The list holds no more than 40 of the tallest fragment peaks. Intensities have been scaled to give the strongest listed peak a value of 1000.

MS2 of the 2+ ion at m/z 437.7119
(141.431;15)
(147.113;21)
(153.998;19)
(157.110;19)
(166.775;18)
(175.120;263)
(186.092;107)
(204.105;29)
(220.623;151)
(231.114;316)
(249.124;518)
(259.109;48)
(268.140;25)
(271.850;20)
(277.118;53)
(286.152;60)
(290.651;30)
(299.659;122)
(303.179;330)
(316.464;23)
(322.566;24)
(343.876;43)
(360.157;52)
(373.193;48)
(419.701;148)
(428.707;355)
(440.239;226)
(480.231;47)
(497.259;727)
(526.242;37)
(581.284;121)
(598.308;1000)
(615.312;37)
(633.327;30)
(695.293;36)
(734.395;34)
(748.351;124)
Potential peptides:
1) EFTGHQR, probability 0.99
Modified residues: none
Elemental formula: C37H55N13O12
Precursor error: -0.1 ppm
Share of listed intensity explained: 76%
Backbone bonds with an ion: 6 of 6
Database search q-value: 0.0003
Residues the ladder does not order: none
Peaks accounted for:
- y5, 598.308
- y4, 497.259
- a2, 249.124
- p-H2O(2+), 428.707
- y2, 303.179
- y1, 175.120
- y3, 440.239
- y5(2+), 299.659
- y5-NH3, 581.284
- y2-NH3, 286.152
- b2, 277.118
- b3-H2O, 360.157
- b2-H2O, 259.109
- y6(2+), 373.193
- y4-NH3, 480.231
- y5-H2O(2+), 290.651
- y1-H2O, 157.110

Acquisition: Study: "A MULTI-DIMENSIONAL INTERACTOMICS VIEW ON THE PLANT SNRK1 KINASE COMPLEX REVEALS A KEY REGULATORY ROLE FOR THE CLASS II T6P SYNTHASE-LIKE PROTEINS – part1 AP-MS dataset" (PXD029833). In terms of species, the sample is from Arabidopsis thaliana. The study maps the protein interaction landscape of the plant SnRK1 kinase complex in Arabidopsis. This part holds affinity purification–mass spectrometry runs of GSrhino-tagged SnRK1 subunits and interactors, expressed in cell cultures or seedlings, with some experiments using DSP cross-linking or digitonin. For digestion, trypsin was used.